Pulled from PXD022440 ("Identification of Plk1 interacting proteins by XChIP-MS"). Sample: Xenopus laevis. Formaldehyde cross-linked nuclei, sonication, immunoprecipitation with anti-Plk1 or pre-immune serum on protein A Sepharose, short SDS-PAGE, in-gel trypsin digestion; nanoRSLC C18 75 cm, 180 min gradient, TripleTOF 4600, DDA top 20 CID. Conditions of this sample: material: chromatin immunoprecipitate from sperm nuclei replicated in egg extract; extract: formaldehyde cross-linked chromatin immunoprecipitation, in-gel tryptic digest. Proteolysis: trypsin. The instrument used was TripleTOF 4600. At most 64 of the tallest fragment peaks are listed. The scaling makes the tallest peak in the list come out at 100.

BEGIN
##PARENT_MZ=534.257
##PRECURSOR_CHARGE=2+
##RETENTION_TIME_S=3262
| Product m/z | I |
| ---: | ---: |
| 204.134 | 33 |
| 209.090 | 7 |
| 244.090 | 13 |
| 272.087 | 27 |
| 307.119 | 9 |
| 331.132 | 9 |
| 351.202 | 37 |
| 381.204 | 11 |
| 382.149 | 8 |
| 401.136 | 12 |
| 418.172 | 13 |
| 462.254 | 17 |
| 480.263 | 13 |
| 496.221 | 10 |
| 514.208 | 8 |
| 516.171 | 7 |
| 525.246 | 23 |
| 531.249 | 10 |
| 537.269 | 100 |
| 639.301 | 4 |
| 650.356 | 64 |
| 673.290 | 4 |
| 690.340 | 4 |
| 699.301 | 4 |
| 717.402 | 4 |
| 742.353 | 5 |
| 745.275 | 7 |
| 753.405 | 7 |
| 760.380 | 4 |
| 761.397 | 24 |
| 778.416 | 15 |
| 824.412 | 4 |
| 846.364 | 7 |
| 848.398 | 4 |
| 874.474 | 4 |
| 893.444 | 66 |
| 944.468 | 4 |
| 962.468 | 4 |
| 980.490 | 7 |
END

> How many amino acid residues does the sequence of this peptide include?
10 residues in total.

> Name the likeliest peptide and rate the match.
{"SSDQLGEFGK": "99%"}

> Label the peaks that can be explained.
204.134 (y2), 272.087 (b3-18), 351.202 (y3), 381.204 (y7-17^2), 401.136 (b4-17), 514.208 (b5-17), 525.246 (precursor-18^2), 531.249 (b5), 537.269 (y5), 650.356 (y6), 699.301 (b7-18), 761.397 (y7-17), 778.416 (y7), 846.364 (b8-18), 893.444 (y8), 962.468 (y9-18), 980.490 (y9)

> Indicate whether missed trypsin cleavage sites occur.
Missed cleavages: none.

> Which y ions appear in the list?
y2, y3, y5, y6, y7, y8 and y9.

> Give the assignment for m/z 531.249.
For m/z 531.249, the assignment is b5: the first 5 residues (SSDQL), charge 1+.